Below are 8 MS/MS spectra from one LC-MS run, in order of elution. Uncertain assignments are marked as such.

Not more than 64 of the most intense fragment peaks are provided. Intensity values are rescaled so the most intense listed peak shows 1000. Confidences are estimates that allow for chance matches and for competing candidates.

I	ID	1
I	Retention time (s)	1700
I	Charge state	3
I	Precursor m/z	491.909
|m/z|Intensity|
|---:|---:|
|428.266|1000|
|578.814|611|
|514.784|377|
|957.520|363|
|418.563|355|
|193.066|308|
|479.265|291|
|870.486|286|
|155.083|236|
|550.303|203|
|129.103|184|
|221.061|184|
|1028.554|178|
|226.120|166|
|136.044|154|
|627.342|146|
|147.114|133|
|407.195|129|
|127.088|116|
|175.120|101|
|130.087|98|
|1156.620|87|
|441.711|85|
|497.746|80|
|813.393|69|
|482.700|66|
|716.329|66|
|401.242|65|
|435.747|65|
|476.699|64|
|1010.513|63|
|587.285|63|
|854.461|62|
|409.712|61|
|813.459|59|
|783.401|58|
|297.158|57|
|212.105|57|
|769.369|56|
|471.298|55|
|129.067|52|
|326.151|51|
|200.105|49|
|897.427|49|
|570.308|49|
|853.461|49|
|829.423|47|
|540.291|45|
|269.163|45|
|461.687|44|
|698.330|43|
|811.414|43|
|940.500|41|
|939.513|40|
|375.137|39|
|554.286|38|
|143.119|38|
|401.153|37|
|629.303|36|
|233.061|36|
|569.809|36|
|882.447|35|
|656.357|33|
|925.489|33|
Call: M(diox)GPGAASGGERPNLK
Conf.: 0.85
Competing matches: anything else, 0.15
Labelled peaks: 127.09 [internal GP-CO], 129.07 [internal GA], 129.10 [y_1-H2O], 130.09 [y_1-NH3], 136.04 [a_1], 147.11 [y_1], 155.08 [internal GP], 193.07 [a_2], 200.11 [internal GAA], 212.11 [internal PN], 221.06 [b_2], 226.12 [internal PGA], 297.16 [internal PGAA], 375.14 [b_4], 418.56 [y_13+++], 435.75 [y_8++], 471.30 [y_4], 479.27 [y_9++], 514.78 [y_10++], 550.30 [y_11++], 569.81 [y_12-H2O++], 570.31 [y_12-H2O++ 13C], 578.81 [y_12++], 627.34 [y_13++], 813.46 [y_7], 853.46 [y_8-NH3], 870.49 [y_8], 939.51 [y_9-H2O], 940.50 [y_9-NH3], 957.52 [y_9], 1028.55 [y_10], 1156.62 [y_12]

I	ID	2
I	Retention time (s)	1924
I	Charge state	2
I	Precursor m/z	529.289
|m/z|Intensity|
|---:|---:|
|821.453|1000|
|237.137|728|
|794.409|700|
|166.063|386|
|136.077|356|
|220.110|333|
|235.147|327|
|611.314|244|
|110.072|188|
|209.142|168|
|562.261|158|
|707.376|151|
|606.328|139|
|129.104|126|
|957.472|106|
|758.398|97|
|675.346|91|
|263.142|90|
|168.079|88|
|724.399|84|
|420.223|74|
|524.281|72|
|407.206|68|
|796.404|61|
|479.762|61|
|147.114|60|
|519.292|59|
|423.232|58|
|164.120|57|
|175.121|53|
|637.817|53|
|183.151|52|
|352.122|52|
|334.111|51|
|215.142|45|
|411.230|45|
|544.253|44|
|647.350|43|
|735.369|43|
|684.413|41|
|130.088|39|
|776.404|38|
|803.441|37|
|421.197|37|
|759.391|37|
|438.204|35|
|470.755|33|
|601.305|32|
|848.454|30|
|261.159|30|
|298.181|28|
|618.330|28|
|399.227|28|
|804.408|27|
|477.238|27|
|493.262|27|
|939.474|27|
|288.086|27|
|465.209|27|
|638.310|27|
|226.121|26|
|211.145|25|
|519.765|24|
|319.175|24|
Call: VHPISTM(diox)IK
Conf.: 0.90
Labelled peaks: 110.07 [Imm-H], 129.10 [y_1-H2O], 130.09 [y_1-NH3], 147.11 [y_1], 183.15 [internal PI-CO], 209.14 [a_2], 211.15 [internal PI], 237.14 [b_2], 298.18 [internal PIS], 334.11 [internal STM(diox)-H2O], 352.12 [internal STM(diox)], 399.23 [internal PIST], 411.23 [y_7++], 423.23 [y_3], 465.21 [internal ISTM(diox)], 470.76 [y_8-H2O++], 479.76 [y_8++], 524.28 [y_4], 562.26 [internal PISTM(diox)], 611.31 [y_5], 675.35 [internal PISTM(diox)I], 707.38 [y_6-NH3], 724.40 [y_6], 803.44 [y_7-H2O], 821.45 [y_7]

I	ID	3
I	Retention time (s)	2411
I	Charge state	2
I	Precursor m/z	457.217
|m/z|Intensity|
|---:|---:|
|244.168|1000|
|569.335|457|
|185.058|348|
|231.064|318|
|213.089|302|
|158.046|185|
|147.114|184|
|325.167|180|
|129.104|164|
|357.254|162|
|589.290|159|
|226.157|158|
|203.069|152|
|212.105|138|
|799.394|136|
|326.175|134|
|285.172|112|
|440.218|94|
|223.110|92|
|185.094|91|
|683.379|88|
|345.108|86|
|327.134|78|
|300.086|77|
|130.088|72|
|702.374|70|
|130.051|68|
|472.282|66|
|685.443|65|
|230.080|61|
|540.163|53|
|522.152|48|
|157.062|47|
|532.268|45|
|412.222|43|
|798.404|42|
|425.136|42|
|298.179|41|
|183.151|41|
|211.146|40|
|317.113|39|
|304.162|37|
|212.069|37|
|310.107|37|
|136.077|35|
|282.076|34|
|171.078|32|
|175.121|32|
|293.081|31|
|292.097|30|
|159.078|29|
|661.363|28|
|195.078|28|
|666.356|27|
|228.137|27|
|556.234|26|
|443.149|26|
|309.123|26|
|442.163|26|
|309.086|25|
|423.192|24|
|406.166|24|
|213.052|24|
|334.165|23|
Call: N(deam)DNPDIPK
Conf.: 0.85
Competing matches: NDN(deam)PDIPK, 0.10
Too few site-determining ions to place the modification firmly.
Labelled peaks (best match): 129.10 [y_1-H2O], 130.09 [y_1-NH3], 147.11 [y_1], 183.15 [internal IP-CO], 185.09 [internal PD-CO], 203.07 [a_2], 211.15 [internal IP], 212.11 [internal NP], 213.05 [b_2-H2O], 213.09 [internal PD], 226.16 [y_2-H2O], 230.08 [internal DN], 231.06 [b_2], 244.17 [y_2], 285.17 [y_5++], 317.11 [a_3], 326.18 [internal PDI], 327.13 [internal DNP], 345.11 [b_3], 357.25 [y_3], 425.14 [b_4-NH3], 440.22 [internal NPDI], 442.16 [b_4], 472.28 [y_4], 540.16 [b_5-NH3], 569.34 [y_5], 666.36 [y_6-NH3], 683.38 [y_6], 798.40 [y_7]

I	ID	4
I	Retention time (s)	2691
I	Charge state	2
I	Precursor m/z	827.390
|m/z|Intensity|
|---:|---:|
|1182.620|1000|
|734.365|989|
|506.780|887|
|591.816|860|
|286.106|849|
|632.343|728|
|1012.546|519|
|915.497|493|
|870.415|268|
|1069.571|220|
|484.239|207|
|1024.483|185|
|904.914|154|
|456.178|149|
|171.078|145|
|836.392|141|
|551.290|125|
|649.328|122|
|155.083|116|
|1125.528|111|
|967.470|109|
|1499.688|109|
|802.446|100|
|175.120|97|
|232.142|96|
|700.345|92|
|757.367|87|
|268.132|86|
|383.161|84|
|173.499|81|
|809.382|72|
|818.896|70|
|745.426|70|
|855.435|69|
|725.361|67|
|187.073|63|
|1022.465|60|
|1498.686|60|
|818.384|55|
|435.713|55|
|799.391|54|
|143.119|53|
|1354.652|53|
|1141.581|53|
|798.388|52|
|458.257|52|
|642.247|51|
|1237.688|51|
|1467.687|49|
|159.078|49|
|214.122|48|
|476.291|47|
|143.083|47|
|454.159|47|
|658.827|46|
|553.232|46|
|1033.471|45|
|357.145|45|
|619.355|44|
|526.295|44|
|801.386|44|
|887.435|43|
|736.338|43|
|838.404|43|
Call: GEP(ox)GDP(ox)GPP(ox)GLP(ox)GTSVR
Conf.: 0.75
Competing matches: anything else, 0.25
Labelled peaks: 143.08 [internal P(ox)G-CO], 155.08 [internal GP], 159.08 [a_2], 171.08 [internal P(ox)G], 175.12 [y_1], 187.07 [b_2], 268.13 [internal P(ox)GP], 286.11 [internal P(ox)GD], 357.15 [b_4], 383.16 [internal DP(ox)GP], 454.16 [b_5-H2O], 456.18 [internal P(ox)GDP(ox)G], 458.26 [y_9++], 506.78 [y_10++], 526.30 [y_11-H2O++], 551.29 [internal P(ox)GPP(ox)GL], 553.23 [internal P(ox)GDP(ox)GP], 591.82 [y_12++], 632.34 [y_6], 642.25 [b_7], 649.33 [y_13++], 725.36 [y_15-H2O++], 734.37 [y_15++], 745.43 [y_7], 802.45 [y_8], 818.38 [precursor-H2O++], 818.90 [precursor-NH3++], 915.50 [y_9], 1012.55 [y_10], 1022.47 [b_11], 1069.57 [y_11], 1182.62 [y_12], 1354.65 [y_14]

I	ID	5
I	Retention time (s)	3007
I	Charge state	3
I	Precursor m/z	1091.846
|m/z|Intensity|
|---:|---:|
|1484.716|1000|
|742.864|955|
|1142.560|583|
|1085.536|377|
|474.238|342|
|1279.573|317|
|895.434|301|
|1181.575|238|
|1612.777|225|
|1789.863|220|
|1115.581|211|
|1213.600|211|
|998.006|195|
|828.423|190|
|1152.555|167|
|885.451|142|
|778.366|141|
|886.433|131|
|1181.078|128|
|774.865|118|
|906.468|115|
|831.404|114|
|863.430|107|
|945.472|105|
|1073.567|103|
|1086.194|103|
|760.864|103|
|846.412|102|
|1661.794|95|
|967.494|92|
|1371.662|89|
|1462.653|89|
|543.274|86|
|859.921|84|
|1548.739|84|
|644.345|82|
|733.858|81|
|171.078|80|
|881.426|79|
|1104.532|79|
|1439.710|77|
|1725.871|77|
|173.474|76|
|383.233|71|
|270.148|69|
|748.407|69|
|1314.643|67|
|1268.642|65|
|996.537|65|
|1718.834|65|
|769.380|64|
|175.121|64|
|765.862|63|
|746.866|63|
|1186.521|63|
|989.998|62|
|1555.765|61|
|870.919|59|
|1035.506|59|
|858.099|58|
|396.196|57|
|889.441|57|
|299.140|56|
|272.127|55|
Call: GPSGPP(ox)GP(ox)DGNKGEP(ox)GVLGAP(ox)GTAGP(ox)SGPSGLP(ox)GER
Conf.: 0.30
Competing matches: anything else, 0.70
Labelled peaks: 171.08 [internal P(ox)G], 175.12 [y_1], 270.15 [internal P(ox)GV], 272.13 [internal P(ox)GT], 299.14 [b_4], 383.23 [internal P(ox)GVL], 396.20 [b_5], 474.24 [y_4], 543.27 [y_11++], 644.35 [y_6], 733.86 [y_16-H2O++], 742.86 [y_16++], 765.86 [b_17-H2O++], 769.38 [y_17-H2O++], 774.87 [b_17++], 828.42 [y_8], 831.40 [b_18++], 859.92 [b_19++], 863.43 [y_19++], 885.45 [y_9], 886.43 [b_20-H2O++], 895.43 [b_20++], 998.01 [y_22++], 1085.54 [y_11], 1086.19 [precursor-NH3+++], 1142.56 [y_12], 1213.60 [y_13], 1279.57 [b_14], 1314.64 [y_14], 1371.66 [y_15], 1439.71 [y_31++], 1484.72 [y_16], 1555.77 [y_17], 1612.78 [y_18], 1661.79 [b_18], 1718.83 [b_19], 1725.87 [y_19], 1789.86 [b_20]

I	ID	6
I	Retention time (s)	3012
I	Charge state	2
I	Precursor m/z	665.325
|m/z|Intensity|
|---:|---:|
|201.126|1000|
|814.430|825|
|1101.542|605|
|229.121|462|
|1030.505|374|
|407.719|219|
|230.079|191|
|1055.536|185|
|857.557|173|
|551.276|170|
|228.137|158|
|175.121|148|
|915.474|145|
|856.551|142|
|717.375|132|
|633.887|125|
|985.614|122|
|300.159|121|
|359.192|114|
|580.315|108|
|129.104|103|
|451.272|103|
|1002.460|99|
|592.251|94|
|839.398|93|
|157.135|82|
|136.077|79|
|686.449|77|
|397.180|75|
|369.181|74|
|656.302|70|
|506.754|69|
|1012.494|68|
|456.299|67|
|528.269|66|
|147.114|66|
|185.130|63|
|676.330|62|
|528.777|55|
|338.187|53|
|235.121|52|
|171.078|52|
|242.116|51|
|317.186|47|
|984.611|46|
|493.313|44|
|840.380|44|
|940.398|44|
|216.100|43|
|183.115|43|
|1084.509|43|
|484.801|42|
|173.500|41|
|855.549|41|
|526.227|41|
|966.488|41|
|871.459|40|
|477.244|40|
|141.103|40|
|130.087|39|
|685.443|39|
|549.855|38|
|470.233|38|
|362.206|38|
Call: DIAS(fo)TPHELYR
Conf.: 0.90
Labelled peaks: 136.08 [Imm-Y], 157.14 [internal IA-CO], 175.12 [y_1], 185.13 [internal IA], 201.13 [a_2], 229.12 [b_2], 235.12 [internal PH], 300.16 [b_3], 338.19 [y_2], 359.19 [y_5++], 397.18 [b_4-H2O], 407.72 [y_6++], 451.27 [y_3], 506.75 [y_8-H2O++], 551.28 [y_9++], 580.32 [y_4], 717.38 [y_5], 814.43 [y_6], 915.47 [y_7], 1012.49 [y_8-H2O], 1030.51 [y_8], 1084.51 [y_9-NH3], 1101.54 [y_9]

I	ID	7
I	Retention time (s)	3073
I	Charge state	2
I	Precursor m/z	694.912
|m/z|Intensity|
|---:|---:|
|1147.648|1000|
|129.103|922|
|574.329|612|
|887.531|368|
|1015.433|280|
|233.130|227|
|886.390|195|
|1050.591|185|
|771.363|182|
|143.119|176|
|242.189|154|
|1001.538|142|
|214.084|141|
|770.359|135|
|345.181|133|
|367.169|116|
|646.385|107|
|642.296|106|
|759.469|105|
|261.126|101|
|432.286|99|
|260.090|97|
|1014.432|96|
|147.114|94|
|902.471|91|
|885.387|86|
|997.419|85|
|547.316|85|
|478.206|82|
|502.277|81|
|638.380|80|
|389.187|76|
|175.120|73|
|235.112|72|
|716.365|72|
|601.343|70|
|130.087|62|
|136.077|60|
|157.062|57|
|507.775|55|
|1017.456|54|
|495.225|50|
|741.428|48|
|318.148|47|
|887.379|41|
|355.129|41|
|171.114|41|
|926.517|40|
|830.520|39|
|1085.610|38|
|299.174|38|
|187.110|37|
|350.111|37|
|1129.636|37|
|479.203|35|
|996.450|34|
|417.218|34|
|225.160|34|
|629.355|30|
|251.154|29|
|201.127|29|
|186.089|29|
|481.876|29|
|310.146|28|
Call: LKPYGALVDK(cm)VK
Conf.: 0.75
Competing matches: anything else, 0.25
Labelled peaks: 129.10 [y_1-H2O], 130.09 [y_1-NH3], 136.08 [Imm-Y], 147.11 [y_1], 225.16 [b_2-NH3], 242.19 [b_2], 318.15 [internal PYG], 389.19 [internal PYGA], 432.29 [y_3], 547.32 [y_4], 574.33 [y_10++], 601.34 [internal PYGALV], 629.36 [y_5-NH3], 638.38 [y_11++], 646.39 [y_5], 759.47 [y_6], 887.53 [y_8], 1050.59 [y_9], 1129.64 [y_10-H2O], 1147.65 [y_10]

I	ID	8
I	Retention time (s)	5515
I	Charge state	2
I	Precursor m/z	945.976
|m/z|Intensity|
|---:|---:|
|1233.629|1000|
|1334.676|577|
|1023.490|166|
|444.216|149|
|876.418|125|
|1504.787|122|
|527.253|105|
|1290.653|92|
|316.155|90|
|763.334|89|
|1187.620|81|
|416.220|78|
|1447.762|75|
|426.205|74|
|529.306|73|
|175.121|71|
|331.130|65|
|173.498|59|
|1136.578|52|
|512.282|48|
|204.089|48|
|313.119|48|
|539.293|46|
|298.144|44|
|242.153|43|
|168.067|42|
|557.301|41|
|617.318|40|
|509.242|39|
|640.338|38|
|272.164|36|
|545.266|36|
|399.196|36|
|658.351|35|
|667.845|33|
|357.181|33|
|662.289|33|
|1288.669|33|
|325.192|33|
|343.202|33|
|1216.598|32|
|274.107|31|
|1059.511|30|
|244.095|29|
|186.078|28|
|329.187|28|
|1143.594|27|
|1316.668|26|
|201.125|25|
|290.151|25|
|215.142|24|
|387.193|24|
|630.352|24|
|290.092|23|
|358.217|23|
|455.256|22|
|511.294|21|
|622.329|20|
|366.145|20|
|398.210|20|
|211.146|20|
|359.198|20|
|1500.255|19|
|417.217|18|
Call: LSDAGITPLFLTS(fo)QEDR
Conf.: 0.85
Competing matches: anything else, 0.15
Labelled peaks: 175.12 [y_1], 201.13 [b_2], 211.15 [internal PL], 215.14 [internal IT], 242.15 [internal AGI], 244.10 [internal S(fo)Q], 272.16 [internal GIT], 274.11 [internal SDA], 290.15 [y_2], 298.14 [b_3-H2O], 316.16 [b_3], 331.13 [internal SDAG], 343.20 [internal AGIT], 357.18 [internal DAGI], 358.22 [internal PLF], 359.20 [a_4], 387.19 [b_4], 416.22 [a_5], 426.21 [b_5-H2O], 444.22 [b_5], 529.31 [a_6], 539.29 [b_6-H2O], 557.30 [b_6], 617.32 [y_10++], 630.35 [a_7], 640.34 [b_7-H2O], 658.35 [b_7], 662.29 [y_5], 667.85 [y_11++], 763.33 [y_6], 876.42 [y_7], 1023.49 [y_8], 1136.58 [y_9], 1216.60 [y_10-NH3], 1233.63 [y_10], 1316.67 [y_11-H2O], 1334.68 [y_11], 1447.76 [y_12], 1504.79 [y_13]

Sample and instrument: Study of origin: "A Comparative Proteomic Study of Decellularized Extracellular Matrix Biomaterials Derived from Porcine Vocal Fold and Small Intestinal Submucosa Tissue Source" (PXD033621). Biological source: Sus scrofa. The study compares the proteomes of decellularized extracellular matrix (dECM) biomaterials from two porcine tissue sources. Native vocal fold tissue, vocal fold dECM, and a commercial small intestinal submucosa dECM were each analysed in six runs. Proteolysis was carried out with trypsin. The experiment used Orbitrap Fusion as its mass spectrometer.